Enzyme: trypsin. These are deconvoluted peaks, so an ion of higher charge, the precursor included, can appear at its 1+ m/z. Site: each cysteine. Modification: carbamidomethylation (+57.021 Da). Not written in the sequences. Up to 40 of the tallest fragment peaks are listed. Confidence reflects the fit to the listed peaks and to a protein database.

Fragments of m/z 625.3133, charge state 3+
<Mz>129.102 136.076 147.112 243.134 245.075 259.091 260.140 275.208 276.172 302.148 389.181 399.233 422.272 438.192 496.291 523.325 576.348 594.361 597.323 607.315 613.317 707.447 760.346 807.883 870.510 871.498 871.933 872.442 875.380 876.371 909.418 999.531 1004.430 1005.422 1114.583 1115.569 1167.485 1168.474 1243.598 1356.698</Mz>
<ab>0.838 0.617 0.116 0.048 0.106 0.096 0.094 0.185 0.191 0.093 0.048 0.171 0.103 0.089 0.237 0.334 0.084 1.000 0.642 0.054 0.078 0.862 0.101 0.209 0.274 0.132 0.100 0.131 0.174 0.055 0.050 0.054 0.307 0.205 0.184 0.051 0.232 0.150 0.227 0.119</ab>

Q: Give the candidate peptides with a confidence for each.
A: MKEELEDEYLATFKK
Match probability: 99%

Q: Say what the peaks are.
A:
mz,ion
129.102,y1-H2O
136.076,Imm-Y
147.112,y1
243.134,internal-EL
245.075,internal-ED
259.091,internal-EE
260.140,b2
275.208,y2
276.172,internal-FK
389.181,b3
422.272,y3
438.192,b7 2+
523.325,y4
576.348,y5-H2O
594.361,y5
613.317,y10-H2O 2+
707.447,y6
760.346,b6
807.883,y13 2+
870.510,y7
871.933,y14 2+
875.380,b7
999.531,y8
1004.430,b8
1114.583,y9
1167.485,b9
1243.598,y10
1356.698,y11

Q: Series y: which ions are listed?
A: y1, y2, y3, y4, y5, y6, y7, y8, y9, y10, y11, y13 and y14.